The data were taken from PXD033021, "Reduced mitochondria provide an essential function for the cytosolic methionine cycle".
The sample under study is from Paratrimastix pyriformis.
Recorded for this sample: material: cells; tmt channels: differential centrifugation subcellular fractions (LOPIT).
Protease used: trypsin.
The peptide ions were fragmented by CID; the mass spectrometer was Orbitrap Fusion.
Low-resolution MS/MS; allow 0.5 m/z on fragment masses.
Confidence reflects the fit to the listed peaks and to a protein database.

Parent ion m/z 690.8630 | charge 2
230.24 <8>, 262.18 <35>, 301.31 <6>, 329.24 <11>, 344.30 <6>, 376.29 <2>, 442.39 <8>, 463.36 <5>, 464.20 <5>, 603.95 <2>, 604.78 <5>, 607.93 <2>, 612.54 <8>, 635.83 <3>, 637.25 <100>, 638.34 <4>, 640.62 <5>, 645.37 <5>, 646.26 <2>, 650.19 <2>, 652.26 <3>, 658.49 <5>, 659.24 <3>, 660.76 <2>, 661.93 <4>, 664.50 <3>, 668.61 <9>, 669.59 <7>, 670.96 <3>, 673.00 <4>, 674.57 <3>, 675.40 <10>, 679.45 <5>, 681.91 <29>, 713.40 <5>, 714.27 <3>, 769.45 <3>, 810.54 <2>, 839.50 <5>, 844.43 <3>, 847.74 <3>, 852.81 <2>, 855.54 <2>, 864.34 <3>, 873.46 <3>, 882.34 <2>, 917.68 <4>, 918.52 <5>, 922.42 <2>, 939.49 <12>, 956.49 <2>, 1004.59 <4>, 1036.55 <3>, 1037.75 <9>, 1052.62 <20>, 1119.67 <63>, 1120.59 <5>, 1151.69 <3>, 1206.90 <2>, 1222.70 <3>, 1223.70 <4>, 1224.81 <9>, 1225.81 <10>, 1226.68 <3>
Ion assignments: 1119.67 -> b8, 262.18 -> y2, 681.91 -> prec-H2O++, 1052.62 -> y9, 939.49 -> y8, 329.24 -> b1, 668.61 -> y5, 612.54 -> b4, 442.39 -> b2, 301.31 -> a1, 1120.59 -> b8 isotope, 1004.59 -> b7, 769.45 -> y6, 873.46 -> b6, 855.54 -> b6-H2O, 882.34 -> y7, 922.42 -> y8-NH3
Proposed peptide: [TMT6plex]-VIGLTC[Carbamidomethyl]MDSR
Certainty: 99%
Not ruled out: none
Chemical formula: C54[13C]4H102N15[15N]O18S2
Precursor mass error: +0.8 ppm
Matched intensity: 43%
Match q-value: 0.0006
Organism: Paratrimastix pyriformis
Peptide ends: one end was not made by the enzyme
Order taken from the database: S9-R10